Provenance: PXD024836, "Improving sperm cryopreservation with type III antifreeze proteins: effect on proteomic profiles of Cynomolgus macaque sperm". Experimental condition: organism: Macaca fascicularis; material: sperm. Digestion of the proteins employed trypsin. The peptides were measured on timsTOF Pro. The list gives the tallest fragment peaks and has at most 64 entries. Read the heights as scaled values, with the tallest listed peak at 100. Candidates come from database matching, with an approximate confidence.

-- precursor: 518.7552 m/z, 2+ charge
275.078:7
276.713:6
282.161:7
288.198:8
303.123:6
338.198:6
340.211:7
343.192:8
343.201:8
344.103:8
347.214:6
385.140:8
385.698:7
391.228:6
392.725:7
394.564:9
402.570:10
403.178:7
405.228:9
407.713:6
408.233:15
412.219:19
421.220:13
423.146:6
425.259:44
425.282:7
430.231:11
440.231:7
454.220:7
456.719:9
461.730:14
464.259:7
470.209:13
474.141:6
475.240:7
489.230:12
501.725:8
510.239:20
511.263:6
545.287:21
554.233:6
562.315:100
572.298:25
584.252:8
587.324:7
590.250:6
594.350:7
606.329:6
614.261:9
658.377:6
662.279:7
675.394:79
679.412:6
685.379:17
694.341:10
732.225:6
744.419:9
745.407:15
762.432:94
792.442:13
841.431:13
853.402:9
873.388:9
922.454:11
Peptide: NC[Carbamidomethyl]SLHHLR - 99%
Mods: carbamidomethylation on C2
Molecular formula: C42H69N17O12S
Calculated monoisotopic mass: 1035.5032 Da
Matched intensity: 52%
Bond coverage: 6 of 7
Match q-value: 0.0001
Peaks accounted for:
275.078: b2
288.198: y2
338.198: y5(2+)
344.103: b3-H2O
408.233: y3-NH3
425.259: y3
461.730: y7(2+)
510.239: parent-NH3(2+)
545.287: y4-NH3
562.315: y4
658.377: y5-NH3
675.394: y5
744.419: y6-H2O
745.407: y6-NH3
762.432: y6
922.454: y7